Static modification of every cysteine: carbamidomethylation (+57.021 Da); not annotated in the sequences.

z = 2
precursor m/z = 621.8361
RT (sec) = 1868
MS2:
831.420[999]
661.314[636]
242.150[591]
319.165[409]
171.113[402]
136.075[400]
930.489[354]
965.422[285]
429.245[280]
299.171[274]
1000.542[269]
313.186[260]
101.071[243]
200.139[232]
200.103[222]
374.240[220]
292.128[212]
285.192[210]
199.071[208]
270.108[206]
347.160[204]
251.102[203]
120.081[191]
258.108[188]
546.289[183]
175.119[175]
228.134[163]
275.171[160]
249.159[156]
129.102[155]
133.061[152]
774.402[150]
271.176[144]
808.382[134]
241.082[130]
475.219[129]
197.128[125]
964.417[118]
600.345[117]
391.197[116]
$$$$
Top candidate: IGAAVGIN(+0.98)GDVGAK
Confidence in the match: 99%
Alternatives: none close
Modifications: deamidation on N8 | Chemical formula: C53H91N15O19 | Monoisotopic mass: 1241.6616 Da | Bonds covered: 9 of 13 | Protein: GMP reductase (guaB1, P9WKI3) | Protein positions: 218-231 | Organism: Mycobacterium tuberculosis | Precursor neutral mass: 1241.658 Da | Residues the ladder does not order: I1-G2, G9-D10, G12-K14
Fragment matches:
275.171	y3
374.240	y4
546.289	y6
661.314	y7
774.402	y8
831.420	y9
930.489	y10
171.113	b2
242.150	b3
313.186	b4
129.102	y1-H2O
200.139	y2-H2O
285.192	a4
200.103	GAA internal
228.134	AVG internal
299.171	GAAV internal

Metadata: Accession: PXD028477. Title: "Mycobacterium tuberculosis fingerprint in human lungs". Species in the dataset: Homo sapiens and Mycobacterium tuberculosis H37Rv. The proteins underwent trypsin digestion. Spectra were acquired on Q Exactive HF-X.